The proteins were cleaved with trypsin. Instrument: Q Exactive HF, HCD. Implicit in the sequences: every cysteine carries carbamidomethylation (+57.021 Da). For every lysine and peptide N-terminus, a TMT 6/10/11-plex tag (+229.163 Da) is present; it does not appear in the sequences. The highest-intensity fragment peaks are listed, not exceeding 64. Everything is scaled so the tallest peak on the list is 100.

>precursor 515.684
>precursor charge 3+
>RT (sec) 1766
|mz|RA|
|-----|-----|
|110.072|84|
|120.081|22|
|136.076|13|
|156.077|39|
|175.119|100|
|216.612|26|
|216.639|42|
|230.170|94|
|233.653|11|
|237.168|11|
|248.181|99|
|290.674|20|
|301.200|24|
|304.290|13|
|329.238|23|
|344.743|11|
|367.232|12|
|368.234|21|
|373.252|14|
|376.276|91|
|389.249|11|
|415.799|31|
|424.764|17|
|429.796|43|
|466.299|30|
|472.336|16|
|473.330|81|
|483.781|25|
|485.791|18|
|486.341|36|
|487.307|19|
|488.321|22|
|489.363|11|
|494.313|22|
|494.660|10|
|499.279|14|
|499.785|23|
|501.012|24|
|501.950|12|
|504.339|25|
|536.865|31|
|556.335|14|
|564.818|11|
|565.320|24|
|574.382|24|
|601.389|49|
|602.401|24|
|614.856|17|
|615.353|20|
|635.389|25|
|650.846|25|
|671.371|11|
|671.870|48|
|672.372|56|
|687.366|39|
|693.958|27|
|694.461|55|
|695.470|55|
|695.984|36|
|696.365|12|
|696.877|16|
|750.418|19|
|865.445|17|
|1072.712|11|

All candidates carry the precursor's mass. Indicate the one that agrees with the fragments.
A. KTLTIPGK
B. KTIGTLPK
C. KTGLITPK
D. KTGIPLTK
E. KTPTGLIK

KTGLITPK, candidate C.

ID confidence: firm, 99%
Interpreted peaks:
m/z 230.17: intact tag
m/z 376.28: y1
m/z 473.33: y2
m/z 429.80: b4(2+)
m/z 486.34: b5(2+)
m/z 536.87: b6(2+)
m/z 574.38: y3
m/z 373.25: b3(2+)
m/z 1072.71: b6
m/z 344.74: b2(2+)
m/z 237.17: y2(2+)